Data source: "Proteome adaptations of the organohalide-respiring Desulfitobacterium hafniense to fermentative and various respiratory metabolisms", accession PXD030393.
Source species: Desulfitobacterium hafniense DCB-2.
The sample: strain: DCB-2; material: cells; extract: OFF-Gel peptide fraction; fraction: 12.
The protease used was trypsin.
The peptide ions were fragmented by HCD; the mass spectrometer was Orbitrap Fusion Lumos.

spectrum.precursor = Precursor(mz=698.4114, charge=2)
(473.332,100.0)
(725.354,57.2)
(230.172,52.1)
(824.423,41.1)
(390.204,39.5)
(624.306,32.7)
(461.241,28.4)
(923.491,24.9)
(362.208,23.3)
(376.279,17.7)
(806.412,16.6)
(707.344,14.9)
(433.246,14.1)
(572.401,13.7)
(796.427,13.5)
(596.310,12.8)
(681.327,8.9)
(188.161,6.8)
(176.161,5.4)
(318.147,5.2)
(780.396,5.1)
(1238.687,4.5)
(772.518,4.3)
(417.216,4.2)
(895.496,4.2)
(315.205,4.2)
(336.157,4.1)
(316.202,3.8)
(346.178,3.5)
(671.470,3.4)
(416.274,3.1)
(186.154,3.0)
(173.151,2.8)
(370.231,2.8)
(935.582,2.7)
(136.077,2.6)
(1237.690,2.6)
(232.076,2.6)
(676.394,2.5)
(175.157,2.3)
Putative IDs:
#1 (tmt)-C(cam)AYTVVPK(tmt): near certain
Modified residues: a TMT 6/10/11-plex tag on the N-terminus, carbamidomethylation on C1 and a TMT 6/10/11-plex tag on K8
Molecular formula: C58[13C]8H108N12[15N]2O16S
Calculated mass: 1394.7998 Da
Source protein: LL-diaminopimelate aminotransferase (dapL, Q18T09)
Precursor neutral mass: 1394.808 Da
Order not shown by the fragments: none
Fragment matches: y1 +K(tmt) (376.279), y2 +P (473.332), y3 +V (572.401), y4 +V (671.470), y5 +T (772.518), y6 +Y (935.582), b1 +(tmt)-C(cam) (390.204), b2 +A (461.241), b3 +Y (624.306), b4 +T (725.354), b5 +V (824.423), b6 +V (923.491), b4-H2O (707.344), b5-H2O (806.412), a1 (362.208), a2 (433.246), a3 (596.310), a5 (796.427), a6 (895.496), int. AYT-H2O (318.147), int. AYT (336.157), immonium Y (136.077), whole tag (230.172)